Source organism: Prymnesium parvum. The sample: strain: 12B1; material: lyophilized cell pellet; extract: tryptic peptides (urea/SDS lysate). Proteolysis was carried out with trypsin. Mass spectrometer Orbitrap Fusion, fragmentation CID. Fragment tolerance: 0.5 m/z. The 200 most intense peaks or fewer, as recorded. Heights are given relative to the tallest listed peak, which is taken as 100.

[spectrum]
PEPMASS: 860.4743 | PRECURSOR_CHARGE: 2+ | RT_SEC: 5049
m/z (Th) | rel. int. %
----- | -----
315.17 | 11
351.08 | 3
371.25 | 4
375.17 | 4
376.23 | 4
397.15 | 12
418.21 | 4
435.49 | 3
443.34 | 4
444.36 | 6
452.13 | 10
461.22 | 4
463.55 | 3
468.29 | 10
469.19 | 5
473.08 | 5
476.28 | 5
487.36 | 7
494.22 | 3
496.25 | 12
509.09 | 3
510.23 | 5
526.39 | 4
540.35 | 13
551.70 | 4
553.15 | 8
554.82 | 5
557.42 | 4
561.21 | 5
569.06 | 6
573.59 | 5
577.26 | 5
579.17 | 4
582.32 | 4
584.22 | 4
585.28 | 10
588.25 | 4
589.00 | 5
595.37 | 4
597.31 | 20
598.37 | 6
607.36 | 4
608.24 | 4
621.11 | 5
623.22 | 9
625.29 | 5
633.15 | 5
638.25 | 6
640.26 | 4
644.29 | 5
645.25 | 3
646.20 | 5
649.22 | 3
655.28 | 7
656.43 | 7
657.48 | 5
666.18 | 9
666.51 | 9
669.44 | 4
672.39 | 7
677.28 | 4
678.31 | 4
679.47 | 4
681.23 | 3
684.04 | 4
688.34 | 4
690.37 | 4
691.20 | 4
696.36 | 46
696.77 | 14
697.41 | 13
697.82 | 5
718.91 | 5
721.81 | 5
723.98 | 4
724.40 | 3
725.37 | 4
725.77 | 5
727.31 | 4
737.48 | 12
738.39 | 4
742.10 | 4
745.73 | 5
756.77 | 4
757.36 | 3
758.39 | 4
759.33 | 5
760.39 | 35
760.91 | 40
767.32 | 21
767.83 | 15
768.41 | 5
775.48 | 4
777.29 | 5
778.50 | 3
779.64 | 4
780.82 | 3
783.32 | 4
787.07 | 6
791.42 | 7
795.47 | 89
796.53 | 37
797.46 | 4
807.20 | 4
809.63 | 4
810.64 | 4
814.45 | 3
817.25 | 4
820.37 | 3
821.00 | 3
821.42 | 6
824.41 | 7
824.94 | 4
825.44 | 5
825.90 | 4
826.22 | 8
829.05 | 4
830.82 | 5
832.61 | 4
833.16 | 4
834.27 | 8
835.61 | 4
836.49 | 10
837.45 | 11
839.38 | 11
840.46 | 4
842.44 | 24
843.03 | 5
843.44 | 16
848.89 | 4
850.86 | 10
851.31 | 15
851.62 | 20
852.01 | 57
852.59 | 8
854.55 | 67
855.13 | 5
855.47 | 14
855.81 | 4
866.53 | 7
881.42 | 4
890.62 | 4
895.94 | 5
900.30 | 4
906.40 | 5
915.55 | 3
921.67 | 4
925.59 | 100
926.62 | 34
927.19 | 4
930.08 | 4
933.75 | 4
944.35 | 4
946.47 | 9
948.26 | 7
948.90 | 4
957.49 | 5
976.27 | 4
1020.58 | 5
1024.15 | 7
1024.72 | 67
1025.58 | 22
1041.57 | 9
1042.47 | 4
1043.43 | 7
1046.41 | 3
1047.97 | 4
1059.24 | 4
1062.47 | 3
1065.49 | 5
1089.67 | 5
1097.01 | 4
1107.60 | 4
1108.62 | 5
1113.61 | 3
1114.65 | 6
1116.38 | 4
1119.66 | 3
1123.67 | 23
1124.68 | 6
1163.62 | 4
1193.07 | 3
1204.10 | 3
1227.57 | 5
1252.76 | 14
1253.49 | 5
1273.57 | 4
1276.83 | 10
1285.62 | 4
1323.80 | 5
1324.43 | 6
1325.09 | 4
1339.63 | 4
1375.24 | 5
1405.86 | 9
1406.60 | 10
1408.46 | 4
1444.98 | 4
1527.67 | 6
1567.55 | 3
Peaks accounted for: 315.17: y3, 397.15: b4, 444.36: y4, 468.29: b5, 597.31: b6, 598.37: b6 isotope, 656.43: y6, 696.36: b7, 760.91: y15^2, 795.47: b8, 796.53: b8 isotope, 836.49: y8-H2O, 837.45: y8-NH3, 851.62: prec-H2O^2, 854.55: y8, 866.53: b9, 925.59: y9, 926.62: y9 isotope, 1024.72: y10, 1025.58: y10 isotope, 1123.67: y11, 1124.68: y11 isotope, 1252.76: y12, 1276.83: b13, 1323.80: y13, 1405.86: b14 or y14-NH3
Peptide matches:
- AEPVAEVVAPTLVEPAK | secure, 99%
Chemical formula: C78H130N18O25 | Calculated mass: 1718.9455 Da | Precursor error: -6.6 ppm | Matched intensity: 40% | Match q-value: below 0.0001 | Observed mass: 1718.934 Da | Order not shown by the fragments: A1-E2, P3-V4, P10-T11, L12-V13, P15-K17